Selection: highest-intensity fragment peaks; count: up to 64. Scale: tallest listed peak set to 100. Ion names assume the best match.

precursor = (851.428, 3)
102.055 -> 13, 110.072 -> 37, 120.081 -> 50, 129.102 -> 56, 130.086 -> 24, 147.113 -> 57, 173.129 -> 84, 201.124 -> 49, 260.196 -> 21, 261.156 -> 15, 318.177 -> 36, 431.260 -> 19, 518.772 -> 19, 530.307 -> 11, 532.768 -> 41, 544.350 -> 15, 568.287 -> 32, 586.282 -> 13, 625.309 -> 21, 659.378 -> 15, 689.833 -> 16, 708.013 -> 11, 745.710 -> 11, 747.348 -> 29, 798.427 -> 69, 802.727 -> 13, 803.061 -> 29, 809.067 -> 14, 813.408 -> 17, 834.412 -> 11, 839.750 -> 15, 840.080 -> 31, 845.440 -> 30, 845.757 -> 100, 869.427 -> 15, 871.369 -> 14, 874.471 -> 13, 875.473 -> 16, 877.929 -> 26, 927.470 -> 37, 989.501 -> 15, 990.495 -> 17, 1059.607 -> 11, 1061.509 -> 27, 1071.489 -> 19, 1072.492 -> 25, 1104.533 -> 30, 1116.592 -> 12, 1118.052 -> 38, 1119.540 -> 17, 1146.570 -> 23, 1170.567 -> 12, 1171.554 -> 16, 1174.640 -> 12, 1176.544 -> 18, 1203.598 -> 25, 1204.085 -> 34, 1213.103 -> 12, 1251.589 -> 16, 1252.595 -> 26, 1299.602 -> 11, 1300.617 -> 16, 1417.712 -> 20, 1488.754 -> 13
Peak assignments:
- y1, 147.113
- y2, 261.156
- y3, 318.177
- y4, 431.260
- y5, 544.350
- y9, 1059.607
- y9++, 530.307
- y10, 1174.640
- y12, 1417.712
- y13, 1488.754
- y14++, 813.408
- y15++, 877.929
- b6, 798.427
- b7, 927.470
- b8++, 532.768
- b9++, 568.287
- b10++, 625.309
- b11++, 689.833
- b12++, 747.348
- b17++, 1061.509
- b18++, 1118.052
- b19++, 1146.570
- b20++, 1203.598
- y1-H2O, 129.102
- y1-NH3, 130.086
- y15-NH3++, 869.427
- p-NH3+++, 845.757
- E immonium, 102.055
- H immonium, 110.072
Leading candidate: WLRNIDEHANEDVERMLLGNK
Confidence: almost certain
Lower-ranked matches: none close
Modifications: none | Formula: C109H174N34O35S | Intensity explained: 53%

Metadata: This one is from Mus musculus. The sample: strain: C57BL/10J; extract: SDS lysate, MED FASP LysC and trypsin digest. Cleavage enzyme: trypsin. These are HCD spectra acquired on Q Exactive HF.